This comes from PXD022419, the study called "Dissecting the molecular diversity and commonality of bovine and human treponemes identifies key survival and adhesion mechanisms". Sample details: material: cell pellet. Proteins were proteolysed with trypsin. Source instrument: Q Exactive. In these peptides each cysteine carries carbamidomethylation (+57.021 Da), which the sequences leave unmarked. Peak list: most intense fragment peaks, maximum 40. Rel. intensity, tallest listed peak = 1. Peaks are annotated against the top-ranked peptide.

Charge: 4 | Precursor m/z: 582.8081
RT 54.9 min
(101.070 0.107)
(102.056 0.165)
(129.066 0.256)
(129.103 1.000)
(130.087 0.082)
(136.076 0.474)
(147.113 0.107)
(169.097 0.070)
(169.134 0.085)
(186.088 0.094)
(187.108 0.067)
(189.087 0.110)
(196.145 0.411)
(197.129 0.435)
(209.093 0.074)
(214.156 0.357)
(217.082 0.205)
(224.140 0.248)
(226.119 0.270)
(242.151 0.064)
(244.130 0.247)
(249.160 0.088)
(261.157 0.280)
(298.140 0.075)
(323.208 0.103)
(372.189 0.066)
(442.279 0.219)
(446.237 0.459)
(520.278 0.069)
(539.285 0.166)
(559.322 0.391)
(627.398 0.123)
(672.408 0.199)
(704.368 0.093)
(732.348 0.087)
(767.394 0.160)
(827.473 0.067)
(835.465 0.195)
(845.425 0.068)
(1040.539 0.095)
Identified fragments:
- y(4), 442.279
- y(6), 627.398
- y(8), 827.473
- b(18)-NH3 2+, 1040.539
- a(1), 102.056
- Imm-Y, 136.076
Match: EAEVPREWYIIDAEGKPLGR
Assignment confidence: tentative
Runners-up: none found
Precursor neutral mass: 2327.203 Da